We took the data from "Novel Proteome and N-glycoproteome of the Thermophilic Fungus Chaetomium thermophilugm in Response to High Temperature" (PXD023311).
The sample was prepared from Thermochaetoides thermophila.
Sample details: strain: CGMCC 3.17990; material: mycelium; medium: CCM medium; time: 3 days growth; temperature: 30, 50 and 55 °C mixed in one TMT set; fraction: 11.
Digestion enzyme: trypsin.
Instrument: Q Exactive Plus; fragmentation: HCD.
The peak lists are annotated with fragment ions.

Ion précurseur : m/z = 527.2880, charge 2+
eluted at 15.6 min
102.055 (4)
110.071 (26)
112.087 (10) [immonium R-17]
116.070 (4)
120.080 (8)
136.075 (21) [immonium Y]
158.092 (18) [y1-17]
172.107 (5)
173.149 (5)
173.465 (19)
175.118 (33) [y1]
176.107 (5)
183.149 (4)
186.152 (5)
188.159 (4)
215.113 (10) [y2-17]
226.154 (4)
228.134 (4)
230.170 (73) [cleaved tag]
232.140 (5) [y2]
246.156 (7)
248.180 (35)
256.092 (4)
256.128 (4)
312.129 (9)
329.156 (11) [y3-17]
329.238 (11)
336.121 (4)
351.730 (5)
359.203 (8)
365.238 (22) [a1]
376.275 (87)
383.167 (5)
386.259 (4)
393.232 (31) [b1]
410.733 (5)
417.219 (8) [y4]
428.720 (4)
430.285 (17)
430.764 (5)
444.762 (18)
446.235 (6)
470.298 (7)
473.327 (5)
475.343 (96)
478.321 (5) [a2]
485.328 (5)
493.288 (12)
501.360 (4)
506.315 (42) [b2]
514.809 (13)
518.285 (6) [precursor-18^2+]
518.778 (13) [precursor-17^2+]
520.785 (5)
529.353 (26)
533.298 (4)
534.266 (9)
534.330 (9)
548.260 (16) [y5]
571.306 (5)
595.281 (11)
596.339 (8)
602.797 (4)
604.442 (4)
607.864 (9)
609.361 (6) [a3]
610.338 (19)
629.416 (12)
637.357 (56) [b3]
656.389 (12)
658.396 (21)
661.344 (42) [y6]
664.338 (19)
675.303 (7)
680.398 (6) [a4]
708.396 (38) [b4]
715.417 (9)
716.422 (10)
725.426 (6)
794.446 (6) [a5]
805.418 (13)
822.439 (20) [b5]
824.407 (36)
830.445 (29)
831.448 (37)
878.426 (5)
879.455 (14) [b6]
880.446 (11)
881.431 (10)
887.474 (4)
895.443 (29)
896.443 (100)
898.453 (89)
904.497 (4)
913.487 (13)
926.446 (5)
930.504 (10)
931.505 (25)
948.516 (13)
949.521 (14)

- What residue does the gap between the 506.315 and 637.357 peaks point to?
  The match is methionine (M): gap 131.042, residue mass 131.040.

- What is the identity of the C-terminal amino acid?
  R, arginine.

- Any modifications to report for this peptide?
  Yes, record a TMT 6/10/11-plex tag on the N-terminus.

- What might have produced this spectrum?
  (tmt)-YLMANGR, probability 99%

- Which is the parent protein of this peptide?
  Lactose permease-like protein (CTHT_0055680, G0SC27, Chaetomium thermophilum), residues 253 to 259.

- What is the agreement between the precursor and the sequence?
  The calculated m/z is 527.2893, so the error is -2.4 ppm.